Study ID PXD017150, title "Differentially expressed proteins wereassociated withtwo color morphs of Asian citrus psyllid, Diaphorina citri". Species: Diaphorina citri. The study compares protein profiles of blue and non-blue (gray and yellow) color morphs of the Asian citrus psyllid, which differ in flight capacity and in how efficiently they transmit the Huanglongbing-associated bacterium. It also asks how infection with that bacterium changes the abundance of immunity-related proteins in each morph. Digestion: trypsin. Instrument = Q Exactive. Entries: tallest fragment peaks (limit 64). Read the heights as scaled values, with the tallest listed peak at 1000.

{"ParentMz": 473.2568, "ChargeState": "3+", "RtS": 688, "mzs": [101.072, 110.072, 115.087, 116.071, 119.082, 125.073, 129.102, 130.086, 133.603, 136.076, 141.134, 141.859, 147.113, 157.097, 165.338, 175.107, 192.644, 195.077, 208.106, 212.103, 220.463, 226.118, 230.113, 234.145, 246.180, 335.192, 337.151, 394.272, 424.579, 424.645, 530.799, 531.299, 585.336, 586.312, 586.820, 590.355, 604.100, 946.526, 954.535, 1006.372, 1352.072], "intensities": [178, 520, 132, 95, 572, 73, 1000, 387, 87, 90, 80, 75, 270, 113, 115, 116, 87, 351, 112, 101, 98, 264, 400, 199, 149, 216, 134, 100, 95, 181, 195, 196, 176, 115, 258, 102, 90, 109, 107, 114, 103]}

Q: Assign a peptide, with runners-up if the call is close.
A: TQQPQLHHLTSK - near certain

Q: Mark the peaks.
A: 101.072 -> imm. Q | 110.072 -> imm. H | 129.102 -> y1-H2O+ | 130.086 -> y1-NH3+ | 147.113 -> y1+ | 212.103 -> b2-H2O+ | 230.113 -> b2+ | 234.145 -> y2+ | 335.192 -> y3+ | 530.799 -> y9++ | 531.299 -> y9++ 13C | 585.336 -> y5+ | 586.312 -> y10-NH3++